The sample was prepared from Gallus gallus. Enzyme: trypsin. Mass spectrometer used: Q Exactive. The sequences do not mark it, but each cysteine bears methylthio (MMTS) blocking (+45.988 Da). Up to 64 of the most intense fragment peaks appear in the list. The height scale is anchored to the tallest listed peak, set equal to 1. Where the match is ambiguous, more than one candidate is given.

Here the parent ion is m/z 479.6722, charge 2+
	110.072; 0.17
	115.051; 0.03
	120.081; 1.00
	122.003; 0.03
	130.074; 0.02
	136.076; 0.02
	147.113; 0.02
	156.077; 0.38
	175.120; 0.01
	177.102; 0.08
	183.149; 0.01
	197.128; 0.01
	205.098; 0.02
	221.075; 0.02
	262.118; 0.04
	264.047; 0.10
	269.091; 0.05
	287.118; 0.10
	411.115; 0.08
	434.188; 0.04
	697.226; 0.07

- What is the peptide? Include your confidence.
  GGFCNFMH
Assignment confidence: 0.99

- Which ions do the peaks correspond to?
  imm(H): 110.072
b2: 115.051
imm(F): 120.081
y1: 156.077
int(GF-CO): 177.102
int(GF): 205.098
b3: 262.118
int(CN): 264.047
y2: 287.118
b4: 411.115
y3: 434.188
y5: 697.226

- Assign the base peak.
  The peak at m/z 120.081 comes from imm(F), that is, the immonium ion of phenylalanine.

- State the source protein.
  U2 small nuclear RNA auxiliary factor 1 (U2AF1, A0A8V0YBF7), residues 166 to 173.

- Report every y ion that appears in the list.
  y1, y2, y3 and y5.

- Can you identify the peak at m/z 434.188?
  m/z 434.188 is identified as y3, representing the last 3 residues (FMH), charge 1+.